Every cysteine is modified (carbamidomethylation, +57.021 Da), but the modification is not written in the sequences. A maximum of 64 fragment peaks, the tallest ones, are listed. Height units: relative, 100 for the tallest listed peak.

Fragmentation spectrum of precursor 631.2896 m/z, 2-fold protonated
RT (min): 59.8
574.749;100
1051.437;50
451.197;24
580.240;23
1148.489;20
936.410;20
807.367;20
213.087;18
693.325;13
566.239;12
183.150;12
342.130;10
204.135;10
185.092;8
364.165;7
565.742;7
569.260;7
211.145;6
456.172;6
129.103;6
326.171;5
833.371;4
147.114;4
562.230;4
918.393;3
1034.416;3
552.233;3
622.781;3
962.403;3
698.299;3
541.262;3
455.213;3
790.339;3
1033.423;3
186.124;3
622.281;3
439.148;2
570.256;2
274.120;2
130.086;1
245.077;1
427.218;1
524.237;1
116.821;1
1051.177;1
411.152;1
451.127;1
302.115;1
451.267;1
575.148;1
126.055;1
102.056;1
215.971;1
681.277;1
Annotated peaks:
E immonium: 102.056
y1-H2O: 129.103
y1-NH3: 130.086
y1: 147.114
a2: 183.150
int. PD-CO: 185.092
y2-H2O: 186.124
y2: 204.135
b2: 211.145
int. PD: 213.087
int. DE: 245.077
b3: 326.171
int. PDE: 342.130
y3: 364.165
a4: 427.218
y4: 451.197
b4: 455.213
int. PDEN: 456.172
a5: 541.262
b5-NH3: 552.233
y5-H2O: 562.230
y10-H2O 2+: 565.742
y10-NH3 2+: 566.239
b5: 569.260
y10 2+: 574.749
y5: 580.240
prec-H2O 2+: 622.281
prec-NH3 2+: 622.781
y6: 693.325
int. PDENLE: 698.299
y7-NH3: 790.339
y7: 807.367
y8-H2O: 918.393
y8: 936.410
y9-H2O: 1033.423
y9-NH3: 1034.416
y9: 1051.437
y10: 1148.489
What it could be: {"LPDENLESCGK": 0.99}
PTMs: only the fixed ones | Precursor mass error: -0.8 ppm | Intensity explained: 94% | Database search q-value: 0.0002 | Protein match: Marker of proliferation Ki-67 (MKI67, A0A8V0XI12) | Organism: Gallus gallus

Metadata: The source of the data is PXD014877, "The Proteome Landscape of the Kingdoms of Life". Experimental condition: organism: Gallus gallus; fraction: high-pH fraction 7. Peptides were produced with trypsin as the protease. The peptide ions were fragmented by HCD; the mass spectrometer was Q Exactive.